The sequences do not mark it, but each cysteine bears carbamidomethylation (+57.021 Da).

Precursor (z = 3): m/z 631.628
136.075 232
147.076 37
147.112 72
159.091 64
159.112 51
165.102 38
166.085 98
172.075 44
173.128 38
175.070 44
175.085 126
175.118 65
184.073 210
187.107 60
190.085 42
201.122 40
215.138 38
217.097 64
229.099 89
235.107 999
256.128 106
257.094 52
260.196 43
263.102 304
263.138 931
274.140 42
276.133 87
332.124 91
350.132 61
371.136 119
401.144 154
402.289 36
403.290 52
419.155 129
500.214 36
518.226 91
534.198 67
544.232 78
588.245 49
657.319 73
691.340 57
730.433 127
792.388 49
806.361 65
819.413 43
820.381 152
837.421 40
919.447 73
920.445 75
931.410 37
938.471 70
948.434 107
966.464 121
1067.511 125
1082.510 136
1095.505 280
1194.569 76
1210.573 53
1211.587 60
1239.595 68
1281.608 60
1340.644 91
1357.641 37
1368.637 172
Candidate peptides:
1) DFSSVFQYLREEEPF (99%)
Mods: none | Chemical formula: C88H121N19O28 | Theoretical neutral mass: 1891.8628 Da | Backbone bonds with an ion: 9 of 14 | Measured neutral mass: 1891.862 Da | Residues the ladder does not order: D1-F2, S4-V5, R10-E13
Peaks accounted for:
mz,ion
136.075,imm(Y)
147.076,internal-SS-CO
159.112,internal-SV-CO
166.085,y1
175.070,internal-SS
187.107,internal-SV
235.107,a2
256.128,internal-SSV-H2O
263.102,b2
263.138,y2
274.140,internal-SSV
276.133,internal-FQ
332.124,b3-H2O
350.132,b3
419.155,b4-H2O
518.226,b5-H2O
544.232,internal-REEE
806.361,y6
919.447,y7
920.445,y7 13C
1082.510,y8
1210.573,y9
1211.587,y9 13C
1357.641,y10

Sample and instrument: Source species: Mus musculus. Experimental condition: genotype: wild type. Digestion was done with trypsin. MS instrument: Q Exactive Plus | fragmentation: HCD.